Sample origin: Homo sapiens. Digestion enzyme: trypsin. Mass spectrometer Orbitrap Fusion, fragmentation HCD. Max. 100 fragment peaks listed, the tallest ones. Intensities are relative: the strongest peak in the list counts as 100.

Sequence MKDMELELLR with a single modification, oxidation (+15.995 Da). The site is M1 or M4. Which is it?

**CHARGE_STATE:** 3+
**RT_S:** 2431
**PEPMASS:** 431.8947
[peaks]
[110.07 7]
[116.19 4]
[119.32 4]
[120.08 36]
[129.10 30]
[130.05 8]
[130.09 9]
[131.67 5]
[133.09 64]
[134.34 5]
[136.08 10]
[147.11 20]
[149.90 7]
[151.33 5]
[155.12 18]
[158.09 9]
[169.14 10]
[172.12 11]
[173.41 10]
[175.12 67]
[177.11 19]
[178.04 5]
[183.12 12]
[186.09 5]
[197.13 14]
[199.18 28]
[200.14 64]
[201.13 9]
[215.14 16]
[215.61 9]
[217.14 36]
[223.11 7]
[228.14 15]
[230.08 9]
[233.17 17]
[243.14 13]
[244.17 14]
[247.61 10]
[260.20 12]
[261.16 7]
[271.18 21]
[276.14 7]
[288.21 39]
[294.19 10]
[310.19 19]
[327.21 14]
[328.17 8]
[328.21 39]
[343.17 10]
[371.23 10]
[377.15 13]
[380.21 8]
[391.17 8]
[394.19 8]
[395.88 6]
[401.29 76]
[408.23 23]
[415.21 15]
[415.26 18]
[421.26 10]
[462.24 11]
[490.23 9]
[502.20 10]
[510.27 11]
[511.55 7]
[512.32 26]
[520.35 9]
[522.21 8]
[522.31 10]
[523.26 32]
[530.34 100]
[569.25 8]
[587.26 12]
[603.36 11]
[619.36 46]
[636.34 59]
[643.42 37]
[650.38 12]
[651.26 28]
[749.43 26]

Supporting ion data: b2 at 276.14 and b3 at 391.17. Fit: M1, not M4. The peptide is M(ox)KDMELELLR, with the modification on M1.

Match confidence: 0.90
Not ruled out: MKDM(ox)ELELLR, probability 0.10
Matched peaks, taking the likeliest candidate: {"y1-NH3": 158.09, "y1": 175.12, "y2-NH3": 271.18, "b2": 276.14, "y2": 288.21, "b3": 391.17, "y3": 401.29, "y4-H2O": 512.32, "b4": 522.21, "y4": 530.34, "b5-CH4SO": 587.26, "y5": 643.42, "b5": 651.26}